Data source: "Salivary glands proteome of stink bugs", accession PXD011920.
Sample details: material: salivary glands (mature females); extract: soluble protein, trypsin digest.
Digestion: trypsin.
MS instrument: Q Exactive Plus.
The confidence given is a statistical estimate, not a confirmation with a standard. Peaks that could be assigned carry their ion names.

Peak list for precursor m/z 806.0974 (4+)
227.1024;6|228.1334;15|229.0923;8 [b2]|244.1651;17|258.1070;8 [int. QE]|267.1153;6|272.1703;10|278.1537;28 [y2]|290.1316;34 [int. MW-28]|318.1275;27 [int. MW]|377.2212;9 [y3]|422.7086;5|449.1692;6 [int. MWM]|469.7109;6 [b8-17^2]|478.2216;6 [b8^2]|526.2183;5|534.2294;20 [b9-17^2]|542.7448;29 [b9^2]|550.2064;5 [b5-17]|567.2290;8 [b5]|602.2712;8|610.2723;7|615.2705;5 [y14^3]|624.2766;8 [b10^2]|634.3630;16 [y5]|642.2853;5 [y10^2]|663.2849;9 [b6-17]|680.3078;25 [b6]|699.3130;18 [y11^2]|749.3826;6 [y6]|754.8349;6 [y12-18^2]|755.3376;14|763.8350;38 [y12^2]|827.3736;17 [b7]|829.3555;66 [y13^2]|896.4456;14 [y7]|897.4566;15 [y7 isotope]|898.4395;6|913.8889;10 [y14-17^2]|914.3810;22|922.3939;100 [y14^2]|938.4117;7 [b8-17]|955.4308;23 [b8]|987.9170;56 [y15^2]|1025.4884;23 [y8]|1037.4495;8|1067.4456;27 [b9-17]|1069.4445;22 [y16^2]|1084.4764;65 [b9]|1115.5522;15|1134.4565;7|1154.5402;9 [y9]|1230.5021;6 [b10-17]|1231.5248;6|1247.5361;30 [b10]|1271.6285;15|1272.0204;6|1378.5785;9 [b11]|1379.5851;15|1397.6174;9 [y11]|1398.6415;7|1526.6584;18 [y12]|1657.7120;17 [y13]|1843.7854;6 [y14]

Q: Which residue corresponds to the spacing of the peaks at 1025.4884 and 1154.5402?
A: The two peaks differ by 129.0518; this matches glutamate (E), residue mass 129.0426.

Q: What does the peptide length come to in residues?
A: 25 amino acid residues.

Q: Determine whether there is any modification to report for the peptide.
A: No modification to report.

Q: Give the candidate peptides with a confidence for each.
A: NNSNHIFQEYMWMENEEEFDKEVMK
Assignment confidence: 99%

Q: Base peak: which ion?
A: You are looking at y14^2 at m/z 922.3939, which corresponds to the last 14 residues (WMENEEEFDKEVMK), charge 2+.